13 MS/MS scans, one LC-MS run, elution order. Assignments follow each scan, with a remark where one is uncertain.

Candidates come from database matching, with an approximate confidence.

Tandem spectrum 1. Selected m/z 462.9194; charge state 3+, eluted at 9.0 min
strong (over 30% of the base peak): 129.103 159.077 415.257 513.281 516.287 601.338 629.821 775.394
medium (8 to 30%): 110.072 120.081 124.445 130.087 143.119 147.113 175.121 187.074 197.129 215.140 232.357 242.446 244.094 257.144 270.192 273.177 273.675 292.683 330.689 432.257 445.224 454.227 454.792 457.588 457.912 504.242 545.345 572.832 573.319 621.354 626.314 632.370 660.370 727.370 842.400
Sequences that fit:
1) LRQDVDDLREK, 0.99
Elemental formula: C57H99N19O21; Share of listed intensity explained: 38%; Bond coverage: 7 of 10; Order not shown by the fragments: L1-R2, Q3-D4, R9-E10
Annotation:
* 129.103 = y1-H2O+
* 513.281 = b4+
* 775.394 = y6+
* 273.177 = y4++
* 842.400 = b7+
* 545.345 = y4+
* 147.113 = y1+
* 660.370 = y5+
* 432.257 = y3+
* 130.087 = y1-NH3+
* 257.144 = b4++
* 330.689 = y5++
* 727.370 = b6+
* 270.192 = b2+

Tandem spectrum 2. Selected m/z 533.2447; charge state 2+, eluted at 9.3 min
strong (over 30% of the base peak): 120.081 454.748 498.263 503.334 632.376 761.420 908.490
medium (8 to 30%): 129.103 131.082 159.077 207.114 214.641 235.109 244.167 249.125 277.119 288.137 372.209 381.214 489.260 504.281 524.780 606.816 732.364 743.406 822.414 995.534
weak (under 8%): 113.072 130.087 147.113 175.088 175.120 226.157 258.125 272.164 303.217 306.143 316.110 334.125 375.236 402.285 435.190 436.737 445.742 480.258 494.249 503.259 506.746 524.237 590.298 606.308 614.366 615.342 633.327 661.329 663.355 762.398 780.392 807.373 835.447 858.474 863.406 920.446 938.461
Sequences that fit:
1) WM(ox)AATAENR, 0.80
2) W(ox)MAATAENR, 0.10
Localization is not certain.
Annotation, assuming the first:
* 732.364 = y7+
* 175.120 = y1+
* 316.110 = b2-H2O+
* 661.329 = y6+
* 524.237 = precursor-H2O++
* 590.298 = y5+
* 334.125 = b2+
Probable second peptide in the scan: ASFEETVRK [z=2] - y1+ 147.113, b2+ 159.077, y2+ 303.217, y3+ 402.285, b4+ 435.190, y4+ 503.334, y5+ 632.376, y6+ 761.420, y7+ 908.490

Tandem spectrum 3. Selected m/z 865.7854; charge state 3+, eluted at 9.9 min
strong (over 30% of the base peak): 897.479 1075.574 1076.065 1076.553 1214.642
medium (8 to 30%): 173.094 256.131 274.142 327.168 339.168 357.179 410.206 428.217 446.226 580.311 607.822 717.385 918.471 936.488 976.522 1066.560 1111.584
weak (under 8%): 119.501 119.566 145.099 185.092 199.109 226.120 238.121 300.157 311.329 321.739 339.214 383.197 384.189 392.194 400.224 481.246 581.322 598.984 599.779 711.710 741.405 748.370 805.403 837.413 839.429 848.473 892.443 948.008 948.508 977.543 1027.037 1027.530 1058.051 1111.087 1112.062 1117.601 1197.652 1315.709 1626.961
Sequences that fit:
1) TATTAPTGTPPSQAVPPKSPSSQSATK, 0.90
Elemental formula: C110H183N31O41; Share of listed intensity explained: 60%; Bond coverage: 12 of 26; Order not shown by the fragments: T1-A2, P10-V15, P17-K18, P20-K27
Annotation:
* 1075.574 = y22++
* 897.479 = y18++
* 1214.642 = y12+
* 410.206 = PPSQ internal
* 428.217 = b5-H2O+
* 357.179 = b4-H2O+
* 607.822 = y12++
* 256.131 = b3-H2O+
* 580.311 = PPSQAV internal
* 1111.584 = y23++ isotope
* 1066.560 = y22-H2O++
* 173.094 = b2+
* 446.226 = b5+
* 274.142 = b3+
* 976.522 = y20++
* 327.168 = APTG internal
* 892.443 = y9+
* 1027.530 = y21++ isotope
* 1111.087 = y23++
* 805.403 = y8+
* 185.092 = PS internal
* 1117.601 = y11+
* 948.508 = y19++ isotope
* 400.224 = KSPS internal
* 383.197 = TPPS internal
* 1027.037 = y21++
* 145.099 = a2+
* 199.109 = PT internal
* 481.246 = PPSQA internal
* 384.189 = PSQA internal
* 948.008 = y19++

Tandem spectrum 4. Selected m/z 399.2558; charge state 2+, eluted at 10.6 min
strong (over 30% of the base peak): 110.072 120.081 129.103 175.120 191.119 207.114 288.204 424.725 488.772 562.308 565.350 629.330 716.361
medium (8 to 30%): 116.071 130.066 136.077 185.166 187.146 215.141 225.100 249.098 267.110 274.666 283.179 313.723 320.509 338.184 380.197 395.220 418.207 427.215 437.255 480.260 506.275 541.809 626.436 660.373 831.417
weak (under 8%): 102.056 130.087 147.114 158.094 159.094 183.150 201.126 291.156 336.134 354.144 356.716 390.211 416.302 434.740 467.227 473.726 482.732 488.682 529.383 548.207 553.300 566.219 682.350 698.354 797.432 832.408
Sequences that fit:
1) GNPLKLR, 0.90
Elemental formula: C35H64N12O9; Share of listed intensity explained: 13%; Bond coverage: 5 of 6; Order not shown by the fragments: G1-N2
Annotation:
* 288.204 = y2+
* 175.120 = y1+
* 313.723 = y5++
* 626.436 = y5+
* 529.383 = y4+
* 158.094 = y1-NH3+
* 416.302 = y3+

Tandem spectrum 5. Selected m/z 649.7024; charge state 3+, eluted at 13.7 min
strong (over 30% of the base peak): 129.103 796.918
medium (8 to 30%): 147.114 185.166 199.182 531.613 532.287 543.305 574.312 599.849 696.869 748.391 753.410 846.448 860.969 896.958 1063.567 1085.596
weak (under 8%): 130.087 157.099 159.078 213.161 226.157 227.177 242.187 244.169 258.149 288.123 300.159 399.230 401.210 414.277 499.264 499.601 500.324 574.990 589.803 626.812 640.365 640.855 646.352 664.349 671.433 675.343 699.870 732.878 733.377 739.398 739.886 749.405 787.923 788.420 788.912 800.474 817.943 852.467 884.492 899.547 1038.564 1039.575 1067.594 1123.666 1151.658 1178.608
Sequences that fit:
1) IIKPPAGEVYHRVENPK, 0.90
Elemental formula: C89H143N25O24; Share of listed intensity explained: 52%; Bond coverage: 7 of 16; Order not shown by the fragments: G7-N15
Annotation:
* 796.918 = y14++
* 129.103 = y1-H2O+
* 748.391 = y13++
* 531.613 = y14+++
* 574.312 = y15+++
* 860.969 = y15++
* 199.182 = a2+
* 147.114 = y1+
* 788.420 = y14-NH3++
* 739.398 = y13-H2O++
* 787.923 = y14-H2O++
* 244.169 = y2+
* 739.886 = y13-NH3++
* 699.870 = y12++
* 227.177 = b2+
* 664.349 = y11++
* 130.087 = y1-NH3+
* 226.157 = y2-H2O+
* 852.467 = b15++
* 499.264 = RVEN internal
Probable second peptide in the scan: VLGEVERTPGIK [z=2] - b2+ 213.161, b4+ 399.230, y4+ 414.277, b8+ 884.492, b10+ 1038.564, y10+ 1085.596, b11+ 1151.658

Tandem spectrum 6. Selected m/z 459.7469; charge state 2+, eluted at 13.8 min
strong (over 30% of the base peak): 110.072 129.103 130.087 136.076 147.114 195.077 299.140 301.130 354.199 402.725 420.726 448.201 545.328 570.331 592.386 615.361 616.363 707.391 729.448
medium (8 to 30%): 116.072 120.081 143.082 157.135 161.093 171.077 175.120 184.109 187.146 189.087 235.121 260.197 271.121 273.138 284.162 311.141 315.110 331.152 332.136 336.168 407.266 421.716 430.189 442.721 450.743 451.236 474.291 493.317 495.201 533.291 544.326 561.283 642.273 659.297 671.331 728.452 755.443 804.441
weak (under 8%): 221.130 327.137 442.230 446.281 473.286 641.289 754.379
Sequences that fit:
1) NPHYFLK, 0.99
Elemental formula: C45H63N11O10; Share of listed intensity explained: 57%; Bond coverage: 6 of 6; Order not shown by the fragments: none
Annotation:
* 129.103 = y1-H2O+
* 354.199 = y5++
* 136.076 = imm Y
* 147.114 = y1+
* 130.087 = y1-NH3+
* 570.331 = y4+
* 402.725 = y6++
* 110.072 = imm H
* 707.391 = y5+
* 195.077 = b2-NH3+
* 448.201 = HYF internal
* 301.130 = HY internal
* 451.236 = precursor-NH3++
* 561.283 = HYFL internal
* 260.197 = y2+
* 407.266 = y3+
* 120.081 = imm F
* 331.152 = b3-H2O+
* 235.121 = PH internal
* 311.141 = YF internal
* 642.273 = b5-NH3+
* 332.136 = b3-NH3+
* 450.743 = precursor-H2O++
* 659.297 = b5+
* 273.138 = HY-CO internal
* 184.109 = a2+
* 804.441 = y6+
* 495.201 = b4-NH3+
* 641.289 = b5-H2O+

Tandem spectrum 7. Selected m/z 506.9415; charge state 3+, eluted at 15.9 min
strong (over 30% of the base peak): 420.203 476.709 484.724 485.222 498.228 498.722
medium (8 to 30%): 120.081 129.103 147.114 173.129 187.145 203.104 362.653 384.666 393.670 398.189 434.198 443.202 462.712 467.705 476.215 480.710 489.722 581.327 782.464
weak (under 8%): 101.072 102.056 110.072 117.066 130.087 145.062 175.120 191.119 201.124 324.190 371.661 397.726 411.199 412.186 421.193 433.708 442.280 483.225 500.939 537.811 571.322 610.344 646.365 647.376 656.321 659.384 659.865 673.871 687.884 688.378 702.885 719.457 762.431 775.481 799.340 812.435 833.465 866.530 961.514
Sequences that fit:
1) GSGGVSLQAGRPSFAK, 0.90
Elemental formula: C65H107N21O21; Share of listed intensity explained: 14%; Bond coverage: 6 of 15; Order not shown by the fragments: G1-S2, G3-V5, L7-Q8, G10-A15
Annotation:
* 129.103 = y1-H2O+
* 581.327 = y11++
* 120.081 = imm F
* 147.114 = y1+
* 201.124 = y2-NH3+
* 101.072 = imm Q
* 130.087 = y1-NH3+
* 117.066 = a2+
* 500.939 = precursor-H2O+++
* 762.431 = y7+
* 688.378 = y6-NH3+
* 537.811 = y10++
* 687.884 = y14++
* 833.465 = y8+
* 145.062 = b2+

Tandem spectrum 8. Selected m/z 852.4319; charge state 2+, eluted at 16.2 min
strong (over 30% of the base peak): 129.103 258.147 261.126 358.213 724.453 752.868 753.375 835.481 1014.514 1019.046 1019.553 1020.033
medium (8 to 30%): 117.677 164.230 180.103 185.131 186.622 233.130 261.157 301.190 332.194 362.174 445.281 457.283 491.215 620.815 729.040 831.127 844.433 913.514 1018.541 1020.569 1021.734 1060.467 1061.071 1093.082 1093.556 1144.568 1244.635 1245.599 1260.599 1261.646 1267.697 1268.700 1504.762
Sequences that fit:
1) KAPYTEPEEVDIANK, 0.90
Elemental formula: C75H118N18O27; Share of listed intensity explained: 24%; Bond coverage: 6 of 14; Order not shown by the fragments: K1-A2, P3-E6, P7-V10, N14-K15
Annotation:
* 1014.514 = y9+
* 129.103 = y1-H2O+
* 753.375 = y13++ isotope
* 752.868 = y13++
* 261.157 = y2+
* 445.281 = y4+
* 332.194 = y3+
* 1144.568 = b10+
Probable second peptide in the scan: SGIIM(ox)PDTAKEKPQEGEVVAVGPGK [z=3] - b3+ 258.147, y3+ 301.190, y4+ 358.213, y5+ 457.283

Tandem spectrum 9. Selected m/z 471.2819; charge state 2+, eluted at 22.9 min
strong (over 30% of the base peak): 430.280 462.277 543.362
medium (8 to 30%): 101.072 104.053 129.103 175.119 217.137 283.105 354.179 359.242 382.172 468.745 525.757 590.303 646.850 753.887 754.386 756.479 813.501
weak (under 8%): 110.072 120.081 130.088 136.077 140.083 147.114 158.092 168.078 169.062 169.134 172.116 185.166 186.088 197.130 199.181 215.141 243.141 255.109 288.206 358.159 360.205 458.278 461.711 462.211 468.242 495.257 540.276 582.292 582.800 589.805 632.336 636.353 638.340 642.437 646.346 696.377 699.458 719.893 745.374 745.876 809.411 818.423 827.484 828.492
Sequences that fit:
1) QGGGVLAALR, 0.99
Elemental formula: C40H72N14O12; Share of listed intensity explained: 54%; Bond coverage: 9 of 9; Order not shown by the fragments: none
Annotation:
* 462.277 = precursor-H2O++
* 543.362 = y5+
* 430.280 = y4+
* 756.479 = y8+
* 813.501 = y9+
* 382.172 = b5-NH3+
* 283.105 = b4-NH3+
* 175.119 = y1+
* 359.242 = y3+
* 101.072 = a1+
* 168.078 = b2-H2O+
* 642.437 = y6+
* 699.458 = y7+
* 169.062 = b2-NH3+
* 495.257 = b6-NH3+
* 158.092 = a2+
* 636.353 = b8-H2O+
* 288.206 = y2+
* 186.088 = b2+

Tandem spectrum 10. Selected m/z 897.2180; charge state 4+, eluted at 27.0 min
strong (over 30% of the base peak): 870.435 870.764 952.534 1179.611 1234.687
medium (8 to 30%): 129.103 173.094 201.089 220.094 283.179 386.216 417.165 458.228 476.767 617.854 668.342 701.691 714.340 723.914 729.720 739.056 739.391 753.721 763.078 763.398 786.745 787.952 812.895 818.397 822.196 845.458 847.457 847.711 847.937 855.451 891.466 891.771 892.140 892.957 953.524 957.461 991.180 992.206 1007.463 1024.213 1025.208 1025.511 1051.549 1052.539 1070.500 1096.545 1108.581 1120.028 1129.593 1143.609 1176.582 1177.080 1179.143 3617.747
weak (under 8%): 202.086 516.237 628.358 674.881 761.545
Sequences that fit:
1) AETDVVTISHHHFDHDAVQVLPGKPQVIEGPGR, 0.90
Elemental formula: C158H245N47O49; Share of listed intensity explained: 35%; Bond coverage: 11 of 32; Order not shown by the fragments: A1-E2, T3-D4, T7-H12, F13-V18, P22-K24, P25-E29, G30-R33
Annotation:
* 952.534 = y9+
* 1234.687 = y12+
* 617.854 = y12++
* 476.767 = y9++
* 283.179 = PGK internal
* 1177.080 = b21++ isotope
* 1024.213 = y28+++
* 1120.028 = b20++
* 991.180 = y27+++
* 1070.500 = b19++
* 386.216 = y4+
* 892.957 = precursor-NH3++++
* 1176.582 = b21++
* 201.089 = b2+
* 417.165 = b4+
* 173.094 = a2+
* 753.721 = y21+++
* 787.952 = y15++
* 723.914 = y14++
* 516.237 = b5+

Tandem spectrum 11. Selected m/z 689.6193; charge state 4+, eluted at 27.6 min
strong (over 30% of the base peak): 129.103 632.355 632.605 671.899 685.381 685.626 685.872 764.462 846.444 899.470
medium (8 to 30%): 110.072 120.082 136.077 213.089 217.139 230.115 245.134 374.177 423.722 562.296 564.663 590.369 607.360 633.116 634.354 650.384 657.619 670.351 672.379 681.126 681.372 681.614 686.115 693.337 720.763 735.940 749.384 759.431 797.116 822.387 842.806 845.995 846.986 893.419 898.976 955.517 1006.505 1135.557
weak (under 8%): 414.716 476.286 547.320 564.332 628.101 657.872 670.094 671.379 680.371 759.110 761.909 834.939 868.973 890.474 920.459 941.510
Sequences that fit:
1) TQSKQLGFETIALHGGQIPDSATLSR, 0.90
Elemental formula: C119H195N35O40; Share of listed intensity explained: 21%; Bond coverage: 11 of 25; Order not shown by the fragments: T1-Q2, S3-F8, T10-I11, A12-G16, T23-R26
Annotation:
* 846.444 = y8+
* 423.722 = y8++
* 898.976 = b17++
* 634.354 = y6+
* 110.072 = imm H
* 120.082 = imm F
* 749.384 = y7+
* 955.517 = b18++
* 213.089 = b2-NH3+
* 230.115 = b2+
* 761.909 = y15++
* 476.286 = y4+
* 941.510 = y9-H2O+
* 868.973 = y17++
* 890.474 = b8+
* 414.716 = y8-H2O++
* 547.320 = y5+
* 834.939 = b16++
Probable second peptide in the scan: MLELAEMTGQTR [z=2] - b2+ 245.134, b3+ 374.177, y5+ 562.296, y6+ 693.337, y7+ 822.387, y8+ 893.419, y9+ 1006.505

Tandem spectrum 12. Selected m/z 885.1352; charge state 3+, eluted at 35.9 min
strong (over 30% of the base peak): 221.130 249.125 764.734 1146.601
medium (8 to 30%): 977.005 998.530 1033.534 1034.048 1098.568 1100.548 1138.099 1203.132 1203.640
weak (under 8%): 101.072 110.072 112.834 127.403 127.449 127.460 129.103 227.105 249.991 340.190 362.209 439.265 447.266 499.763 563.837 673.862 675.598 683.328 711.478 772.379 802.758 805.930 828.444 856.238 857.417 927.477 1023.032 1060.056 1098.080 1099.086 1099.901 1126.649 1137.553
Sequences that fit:
1) TFIPEIVEDLRQENKLSTEYTK, 0.90
Elemental formula: C118H189N29O40; Share of listed intensity explained: 69%; Bond coverage: 7 of 21; Order not shown by the fragments: T1-F2, E8-Y20, T21-K22
Annotation:
* 1146.601 = y19++
* 249.125 = b2+
* 221.130 = a2+
* 764.734 = y19+++
* 1203.640 = b20++
* 1033.534 = y17++
* 998.530 = b17-NH3++
* 1138.099 = y19-NH3++
* 977.005 = y16++
* 1203.132 = y20++
* 1098.080 = y18++
* 129.103 = y1-H2O+
* 927.477 = y15++
* 227.105 = PE internal
* 362.209 = b3+
* 340.190 = IPE internal
* 683.328 = PEIVED internal
* 101.072 = imm Q

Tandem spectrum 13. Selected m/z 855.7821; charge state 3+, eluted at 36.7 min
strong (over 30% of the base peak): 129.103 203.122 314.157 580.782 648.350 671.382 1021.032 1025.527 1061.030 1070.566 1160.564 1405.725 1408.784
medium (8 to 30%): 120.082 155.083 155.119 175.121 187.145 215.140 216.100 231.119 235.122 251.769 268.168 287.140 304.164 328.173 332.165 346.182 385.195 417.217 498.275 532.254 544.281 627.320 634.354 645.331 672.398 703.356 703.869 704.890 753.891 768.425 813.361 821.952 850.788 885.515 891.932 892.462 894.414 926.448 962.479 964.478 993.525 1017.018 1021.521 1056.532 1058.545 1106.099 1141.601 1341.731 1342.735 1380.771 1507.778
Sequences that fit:
1) VMTIAPGLFETPM(ox)FETLPEAARK, 0.90
Elemental formula: C116H185N27O34S2; Share of listed intensity explained: 40%; Bond coverage: 9 of 22; Order not shown by the fragments: V1-M2, P6-L8, F9-E10, P12-E15, T16-L17, P18-K23
Annotation:
* 1025.527 = y18++
* 671.382 = y6+
* 203.122 = a2+
* 314.157 = b3-H2O+
* 1405.725 = y12+
* 129.103 = y1-H2O+
* 1061.030 = y19++
* 332.165 = b3+
* 993.525 = y18-CH4SO++
* 120.082 = imm F
* 231.119 = b2+
* 498.275 = b5-H2O+
* 891.932 = y15++
* 417.217 = MTIA internal
* 304.164 = a3+
* 1017.018 = y18-NH3++
* 753.891 = y13++
* 346.182 = MTI internal
* 703.356 = y12++
* 885.515 = y8+
* 544.281 = PGLFE internal
* 268.168 = PGL internal

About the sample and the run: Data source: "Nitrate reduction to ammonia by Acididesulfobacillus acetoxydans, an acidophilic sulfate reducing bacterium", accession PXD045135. Organism(s): Acididesulfobacillus acetoxydans. Experimental condition: strain: DSM 29876; material: cells; medium: anoxic basal medium with glycerol and yeast extract; time: mid-exponential phase; treatment: sulfate as electron acceptor (20 mM sulfate). Protein digestion was performed with trypsin. The instrument was Orbitrap Exploris 480, and the fragmentation method was HCD.